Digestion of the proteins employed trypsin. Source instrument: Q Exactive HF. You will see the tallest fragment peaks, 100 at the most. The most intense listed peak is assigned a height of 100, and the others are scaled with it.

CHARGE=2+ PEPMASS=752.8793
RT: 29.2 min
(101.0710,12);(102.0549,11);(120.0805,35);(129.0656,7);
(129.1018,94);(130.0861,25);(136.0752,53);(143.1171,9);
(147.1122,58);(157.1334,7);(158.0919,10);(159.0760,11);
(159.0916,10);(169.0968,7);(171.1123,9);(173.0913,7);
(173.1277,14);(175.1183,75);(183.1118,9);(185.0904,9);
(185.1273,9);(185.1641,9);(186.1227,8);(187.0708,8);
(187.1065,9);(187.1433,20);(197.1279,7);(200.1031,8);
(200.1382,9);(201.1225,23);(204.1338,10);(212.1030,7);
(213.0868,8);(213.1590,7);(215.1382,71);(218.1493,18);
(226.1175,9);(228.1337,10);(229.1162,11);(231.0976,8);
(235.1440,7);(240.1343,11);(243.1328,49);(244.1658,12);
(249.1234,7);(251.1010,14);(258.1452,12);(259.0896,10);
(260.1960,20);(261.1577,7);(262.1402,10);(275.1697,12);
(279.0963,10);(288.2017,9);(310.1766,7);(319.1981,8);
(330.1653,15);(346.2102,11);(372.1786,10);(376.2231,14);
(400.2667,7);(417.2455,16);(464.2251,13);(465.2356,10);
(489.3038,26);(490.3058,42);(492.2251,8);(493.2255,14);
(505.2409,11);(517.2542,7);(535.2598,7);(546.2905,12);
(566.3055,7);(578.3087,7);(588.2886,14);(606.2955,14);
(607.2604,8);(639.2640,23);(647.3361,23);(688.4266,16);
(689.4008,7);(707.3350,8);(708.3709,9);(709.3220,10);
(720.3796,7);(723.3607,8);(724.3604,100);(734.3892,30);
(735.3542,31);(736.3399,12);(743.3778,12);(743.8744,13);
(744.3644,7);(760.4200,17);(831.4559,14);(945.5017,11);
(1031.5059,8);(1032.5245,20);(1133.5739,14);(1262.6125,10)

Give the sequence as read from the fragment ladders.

From precursor m/z 752.8793 and charge 2+, the neutral mass comes to 1503.744 Da.

y ladder as read from the C-terminus, with water plus a proton (19.018) as the base:
y1 147.1122: +128.0944 = K
y2 275.1697: +128.0575 = Q
y3 346.2102: +71.0405 = A
y4 417.2455: +71.0353 = A
y5 546.2905: +129.0450 = E
y6 647.3361: +101.0456 = T
y7 760.4200: +113.0839 = L/I
y8 831.4559: +71.0359 = A
y9 945.5017: +114.0458 = N
y10 1032.5245: +87.0228 = S
y11 1133.5739: +101.0494 = T
y12 1262.6125: +129.0386 = E
Between the last y ion and the whole peptide (MH+): 242.14 = possibly E + L/I, or K + N

From a start of one proton (1.007), the b ions read from the N-terminal end:
b2 243.1328: +242.1255 = possibly E + L/I, or K + N
b3 372.1786: +129.0458 = E

So far the sequence reads {242.1255}ETSNALTEAAQK, with masses in place of the unread parts. L is written for L/I.

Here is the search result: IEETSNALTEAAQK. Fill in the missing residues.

242.1255 Da is IE, whose residues add up to 242.127.
Its calculated mass is 1503.742 Da, and the precursor gives 1503.744.

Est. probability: 99%
Explained peaks:
101.0710	imm. Q
102.0549	imm. E
129.1018	y1-H2O
130.0861	y1-NH3
147.1122	y1
215.1382	a2
243.1328	b2
258.1452	y2-NH3
275.1697	y2
346.2102	y3
372.1786	b3
417.2455	y4
546.2905	y5
647.3361	y6
743.8744	p-H2O^2+
744.3644	p-NH3^2+
760.4200	y7
831.4559	y8
945.5017	y9
1032.5245	y10
1133.5739	y11
1262.6125	y12